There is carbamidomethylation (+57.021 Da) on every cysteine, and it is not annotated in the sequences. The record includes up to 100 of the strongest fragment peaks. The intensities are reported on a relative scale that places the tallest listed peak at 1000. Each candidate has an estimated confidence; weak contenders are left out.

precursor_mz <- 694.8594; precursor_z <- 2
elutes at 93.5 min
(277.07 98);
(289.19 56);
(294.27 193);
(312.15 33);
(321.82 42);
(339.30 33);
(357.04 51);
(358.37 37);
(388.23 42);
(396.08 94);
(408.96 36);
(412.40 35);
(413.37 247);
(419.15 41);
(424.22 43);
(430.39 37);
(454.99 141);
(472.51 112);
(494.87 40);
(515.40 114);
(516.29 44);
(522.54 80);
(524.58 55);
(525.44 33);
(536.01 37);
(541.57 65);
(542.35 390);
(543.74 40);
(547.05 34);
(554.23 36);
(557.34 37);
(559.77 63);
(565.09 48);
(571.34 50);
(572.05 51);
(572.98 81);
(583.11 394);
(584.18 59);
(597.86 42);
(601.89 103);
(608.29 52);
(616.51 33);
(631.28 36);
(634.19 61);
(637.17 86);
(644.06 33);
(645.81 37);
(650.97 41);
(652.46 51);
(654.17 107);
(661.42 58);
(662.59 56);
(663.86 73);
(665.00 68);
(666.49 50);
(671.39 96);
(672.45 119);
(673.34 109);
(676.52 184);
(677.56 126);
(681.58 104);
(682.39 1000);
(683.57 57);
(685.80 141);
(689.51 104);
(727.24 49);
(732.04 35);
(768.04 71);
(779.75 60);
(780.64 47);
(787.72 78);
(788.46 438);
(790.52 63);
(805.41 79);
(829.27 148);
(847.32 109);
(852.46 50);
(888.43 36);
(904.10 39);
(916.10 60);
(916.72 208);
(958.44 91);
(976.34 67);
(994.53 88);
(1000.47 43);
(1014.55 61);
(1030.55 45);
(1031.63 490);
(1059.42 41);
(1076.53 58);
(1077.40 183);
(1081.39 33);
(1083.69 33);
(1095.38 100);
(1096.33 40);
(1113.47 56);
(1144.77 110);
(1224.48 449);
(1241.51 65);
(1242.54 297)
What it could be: {"EDIDQVFELFK[Label:13C(6)]": "99%"}
Mods: a heavy SILAC label on K11
Chemical formula: C58[13C]6H95N13O21
Monoisotopic mass: 1387.6967 Da
Precursor mass error: +5.4 ppm
Intensity explained: 38%
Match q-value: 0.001
Protein's organism: Saccharomyces cerevisiae
Measured neutral mass: 1387.704 Da
Peak assignments: b(3) (358.37) | y(3) (413.37) | y(4) (542.35) | y(9)(2+) (572.98) | y(5)-18 (671.39) | y(5)-17 or a(6) (672.45) | b(6)-18 (682.39) | b(6)-18 M+1 (683.57) | precursor-18(2+) (685.80) | y(5) (689.51) | y(6) (788.46) | b(7) (847.32) | y(7) (916.72) | b(8)-18 (958.44) | y(8)-17 (1014.55) | y(8) (1031.63) | y(9) (1144.77)

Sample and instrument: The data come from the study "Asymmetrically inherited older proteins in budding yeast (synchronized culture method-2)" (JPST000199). organism=Saccharomyces cerevisiae. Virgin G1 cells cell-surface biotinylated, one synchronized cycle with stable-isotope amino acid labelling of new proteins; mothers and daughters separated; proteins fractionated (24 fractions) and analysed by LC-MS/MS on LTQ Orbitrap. The proteins underwent trypsin digestion. Acquisition instrument: LTQ Orbitrap. MS2 resolution: low (0.5 m/z tolerance).